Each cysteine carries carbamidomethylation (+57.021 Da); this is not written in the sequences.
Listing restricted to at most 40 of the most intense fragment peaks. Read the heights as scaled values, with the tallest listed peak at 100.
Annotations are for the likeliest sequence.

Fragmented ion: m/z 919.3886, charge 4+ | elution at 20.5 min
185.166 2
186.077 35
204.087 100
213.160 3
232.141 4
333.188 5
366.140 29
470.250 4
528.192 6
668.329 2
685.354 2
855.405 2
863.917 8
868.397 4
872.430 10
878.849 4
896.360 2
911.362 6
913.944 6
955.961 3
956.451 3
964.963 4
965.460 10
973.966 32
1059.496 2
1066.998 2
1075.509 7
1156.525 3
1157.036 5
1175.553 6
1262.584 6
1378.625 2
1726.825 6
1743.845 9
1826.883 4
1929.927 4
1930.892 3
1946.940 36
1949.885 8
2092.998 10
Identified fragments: 185.166: a2, 186.077: HexNAc-H2O oxonium, 204.087: HexNAc oxonium, 213.160: b2, 232.141: y2, 333.188: y3, 366.140: HexHexNAc oxonium, 470.250: y4, 528.192: Hex2HexNAc oxonium, 668.329: b6-NH3, 685.354: b6, 872.430: Y0^2, 973.966: Y1^2, 1059.496: y9, 1075.509: Y2^2, 1156.525: Y3^2, 1157.036: Y3^2+i, 1743.845: Y0, 1946.940: Y1, 2092.998: Y1+Fuc
Likeliest peptide: VLTNQESPYQN[+1930.6923]HTGR (highly likely, 90%)
PTMs: an N-glycan of composition HexNAc4Hex6Fuc1 on N11
Chemical formula: C147H236N28O80
Calculated mass: 3673.5260 Da
Precursor error: -0.2 ppm
Explained intensity: 77%
Bond coverage: 5 of 14
Measured neutral mass: 3673.525 Da

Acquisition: Protease for the digest: trypsin. Measured on Q Exactive (HCD).